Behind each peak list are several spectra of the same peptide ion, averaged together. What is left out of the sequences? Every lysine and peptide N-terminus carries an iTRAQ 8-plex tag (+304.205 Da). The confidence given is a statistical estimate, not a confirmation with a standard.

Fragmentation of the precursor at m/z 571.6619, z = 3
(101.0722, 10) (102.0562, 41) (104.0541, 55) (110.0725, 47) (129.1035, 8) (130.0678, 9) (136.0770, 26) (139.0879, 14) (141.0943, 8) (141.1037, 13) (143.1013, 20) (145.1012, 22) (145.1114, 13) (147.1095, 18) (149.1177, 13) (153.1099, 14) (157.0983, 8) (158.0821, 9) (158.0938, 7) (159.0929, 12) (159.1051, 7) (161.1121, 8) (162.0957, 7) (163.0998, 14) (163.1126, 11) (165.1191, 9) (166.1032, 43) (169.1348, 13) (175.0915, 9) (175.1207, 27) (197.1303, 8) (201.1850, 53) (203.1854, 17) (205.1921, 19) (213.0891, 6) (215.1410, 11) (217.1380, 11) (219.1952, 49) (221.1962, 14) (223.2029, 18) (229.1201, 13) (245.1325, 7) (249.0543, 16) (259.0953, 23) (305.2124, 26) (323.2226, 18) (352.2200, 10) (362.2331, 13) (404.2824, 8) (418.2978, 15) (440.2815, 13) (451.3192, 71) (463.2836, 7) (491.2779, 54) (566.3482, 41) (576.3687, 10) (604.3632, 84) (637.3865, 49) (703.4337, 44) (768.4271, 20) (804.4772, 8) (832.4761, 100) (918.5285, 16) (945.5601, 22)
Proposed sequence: GELVELMADK - very high, 99%
PTMs: only the fixed ones
Chemical formula: C61[13C]14H129N17[15N]2O23S
Theoretical neutral mass: 1711.9640 Da
Explained intensity: 48%
Order taken from the database: none
Peak assignments: {"451.3192": "y1 +K", "566.3482": "y2 +D", "637.3865": "y3 +A", "768.4271": "y4 +M", "362.2331": "b1 +G", "491.2779": "b2 +E", "604.3632": "b3 +L", "703.4337": "b4 +V", "832.4761": "b5 +E", "945.5601": "b6 +L", "463.2836": "a2", "576.3687": "a3", "804.4772": "a5", "217.1380": "internal-LM-CO", "229.1201": "internal-VE", "245.1325": "internal-LM", "102.0562": "imm(E)", "104.0541": "imm(M)", "305.2124": "intact tag"}

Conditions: The origin of the sample is Escherichia coli. The technique used to fragment the peptides was HCD.